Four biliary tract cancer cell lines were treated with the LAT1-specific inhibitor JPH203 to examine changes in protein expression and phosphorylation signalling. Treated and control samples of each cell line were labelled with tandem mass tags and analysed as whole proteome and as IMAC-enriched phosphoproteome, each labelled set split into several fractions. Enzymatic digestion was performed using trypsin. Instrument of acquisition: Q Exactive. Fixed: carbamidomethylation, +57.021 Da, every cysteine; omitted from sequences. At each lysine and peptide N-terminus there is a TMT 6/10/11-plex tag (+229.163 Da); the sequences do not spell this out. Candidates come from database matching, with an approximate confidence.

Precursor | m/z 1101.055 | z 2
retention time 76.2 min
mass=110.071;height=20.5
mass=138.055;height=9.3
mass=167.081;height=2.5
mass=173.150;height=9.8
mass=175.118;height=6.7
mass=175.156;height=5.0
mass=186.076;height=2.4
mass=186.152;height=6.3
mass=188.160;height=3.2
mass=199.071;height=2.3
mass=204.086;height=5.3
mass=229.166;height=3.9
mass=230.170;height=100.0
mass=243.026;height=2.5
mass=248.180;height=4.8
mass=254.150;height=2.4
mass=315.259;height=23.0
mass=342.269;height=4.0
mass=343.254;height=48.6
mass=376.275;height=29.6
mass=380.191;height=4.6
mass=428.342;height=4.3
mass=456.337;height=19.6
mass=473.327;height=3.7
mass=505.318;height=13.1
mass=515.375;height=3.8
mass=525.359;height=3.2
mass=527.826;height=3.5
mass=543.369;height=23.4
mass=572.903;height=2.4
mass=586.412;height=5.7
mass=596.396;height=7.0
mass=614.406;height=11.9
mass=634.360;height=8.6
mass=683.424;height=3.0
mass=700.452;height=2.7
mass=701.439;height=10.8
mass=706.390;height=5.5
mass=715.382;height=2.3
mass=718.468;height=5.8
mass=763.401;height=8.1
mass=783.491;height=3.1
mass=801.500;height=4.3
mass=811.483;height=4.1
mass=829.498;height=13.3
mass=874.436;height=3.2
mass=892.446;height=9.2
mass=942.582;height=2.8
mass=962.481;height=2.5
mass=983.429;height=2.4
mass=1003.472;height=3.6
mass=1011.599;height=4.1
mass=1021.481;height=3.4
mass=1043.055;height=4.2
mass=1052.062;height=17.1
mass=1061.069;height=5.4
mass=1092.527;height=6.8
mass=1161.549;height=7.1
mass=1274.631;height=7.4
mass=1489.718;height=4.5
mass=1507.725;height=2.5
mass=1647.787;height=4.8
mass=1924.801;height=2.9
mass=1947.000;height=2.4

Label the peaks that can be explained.
376.275 y1+, 505.318 y2+, 634.360 y3+, 763.401 y4+, 892.446 y5+, 1021.481 y6+, 1092.527 y7+, 343.254 b1+, 456.337 b2+, 543.369 b3+, 614.406 b4+, 701.439 b5+, 829.498 b6+, 942.582 b7+, 874.436 y5-H2O+, 1003.472 y6-H2O+, 1161.549 y8-H3PO4+, 1274.631 y9-H3PO4+, 1489.718 y11-H3PO4+, 1647.787 y13-H3PO4+, 525.359 b3-H2O+, 596.396 b4-H2O+, 683.424 b5-H2O+, 811.483 b6-H2O+, 1011.599 b8-H3PO4+, 315.259 a1+, 428.342 a2+, 515.375 a3+, 586.412 a4+, 801.500 a6+, 1052.062 p-H3PO4++, 230.170 whole tag

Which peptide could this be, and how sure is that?
LLSASQLS[+79.9663]AEEEEEK
Confidence: 99%

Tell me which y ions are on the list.
y1, y2, y3, y4, y5, y6 and y7.

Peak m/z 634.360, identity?
Peak at m/z 634.360, assigned y3+: the last 3 residues (EEK), charge 1+.